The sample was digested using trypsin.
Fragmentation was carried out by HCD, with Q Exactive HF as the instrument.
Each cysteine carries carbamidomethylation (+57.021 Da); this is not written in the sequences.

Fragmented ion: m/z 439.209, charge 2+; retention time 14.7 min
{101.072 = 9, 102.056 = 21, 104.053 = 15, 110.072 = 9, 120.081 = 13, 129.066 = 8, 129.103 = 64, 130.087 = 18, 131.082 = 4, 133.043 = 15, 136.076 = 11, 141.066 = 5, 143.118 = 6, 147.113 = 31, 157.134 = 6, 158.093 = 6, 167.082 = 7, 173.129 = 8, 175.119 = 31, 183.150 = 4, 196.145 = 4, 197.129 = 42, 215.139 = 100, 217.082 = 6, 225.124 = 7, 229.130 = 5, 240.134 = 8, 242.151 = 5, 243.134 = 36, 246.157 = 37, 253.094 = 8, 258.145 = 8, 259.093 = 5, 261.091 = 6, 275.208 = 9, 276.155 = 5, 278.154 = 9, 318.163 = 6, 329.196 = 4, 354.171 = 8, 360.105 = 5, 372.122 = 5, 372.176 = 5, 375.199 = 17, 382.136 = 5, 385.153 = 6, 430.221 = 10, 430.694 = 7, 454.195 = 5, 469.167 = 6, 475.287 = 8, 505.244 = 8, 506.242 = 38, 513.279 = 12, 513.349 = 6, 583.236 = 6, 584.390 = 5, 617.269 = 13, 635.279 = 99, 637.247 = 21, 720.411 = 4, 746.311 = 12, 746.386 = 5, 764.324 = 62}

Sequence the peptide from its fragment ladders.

With m/z 439.209 and charge 2+, the precursor has a neutral mass of 876.403 Da.

From the C-terminus, the y series, with water plus one proton (19.018) as its origin:
y1 175.119: +156.101 = R
y2 246.157: +71.038 = A
y3 375.199: +129.042 = E
y4 506.242: +131.043 = M
y5 635.279: +129.037 = E
y6 764.324: +129.045 = E
Whole peptide (MH+) minus the last y ion: 113.09 = L/I

We read the b series from the N-terminus, starting from a proton (1.007):
b2 243.134: +242.127 = perhaps E + L/I, or K + N (order unknown)
b3 372.176: +129.042 = E

The spectrum is assigned to LEEMEAR, calculated mass 876.401 Da. Caveat: nothing in these steps tells L from I.

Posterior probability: 0.99
Labelled peaks: Imm-E (102.06) | Imm-M (104.05) | y1-NH3+ (158.09) | y1+ (175.12) | a2+ (215.14) | b2-H2O+ (225.12) | y2-NH3+ (229.13) | b2+ (243.13) | y2+ (246.16) | int EE (259.09) | int EM (261.09) | b3-H2O+ (354.17) | b3+ (372.18) | y3+ (375.20) | precursor-NH3++ (430.69) | y4+ (506.24) | y5-H2O+ (617.27) | y5+ (635.28) | y6-H2O+ (746.31) | y6+ (764.32)